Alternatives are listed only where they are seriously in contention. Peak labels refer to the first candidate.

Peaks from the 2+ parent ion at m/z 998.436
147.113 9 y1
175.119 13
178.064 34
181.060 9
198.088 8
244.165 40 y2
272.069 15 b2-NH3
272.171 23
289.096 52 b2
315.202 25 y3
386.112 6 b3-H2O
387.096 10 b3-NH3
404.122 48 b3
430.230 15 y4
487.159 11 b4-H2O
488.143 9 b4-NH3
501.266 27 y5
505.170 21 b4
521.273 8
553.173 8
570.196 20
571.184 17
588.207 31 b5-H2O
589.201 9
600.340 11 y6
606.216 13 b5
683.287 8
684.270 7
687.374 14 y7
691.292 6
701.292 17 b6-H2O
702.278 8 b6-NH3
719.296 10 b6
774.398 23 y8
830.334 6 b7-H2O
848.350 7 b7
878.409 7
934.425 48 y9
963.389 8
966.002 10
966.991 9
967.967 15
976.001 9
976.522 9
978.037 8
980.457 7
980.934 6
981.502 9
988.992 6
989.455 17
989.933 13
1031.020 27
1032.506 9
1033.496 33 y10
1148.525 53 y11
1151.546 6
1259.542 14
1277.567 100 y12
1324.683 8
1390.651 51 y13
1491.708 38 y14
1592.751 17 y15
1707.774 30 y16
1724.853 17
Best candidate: C(cam)QDTTIEDVC(cam)SSVADAPK
Chance of being right: 99%
Modified residues: carbamidomethylation on C1 and carbamidomethylation on C10
Theoretical neutral mass: 1994.8561 Da
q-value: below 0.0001
Stretches of unproven order: C1-Q2

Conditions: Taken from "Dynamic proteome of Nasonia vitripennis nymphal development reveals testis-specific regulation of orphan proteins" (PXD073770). In terms of species, the sample is from Nasonia vitripennis. Proteins were proteolysed with trypsin. Spectrometer: Q Exactive HF.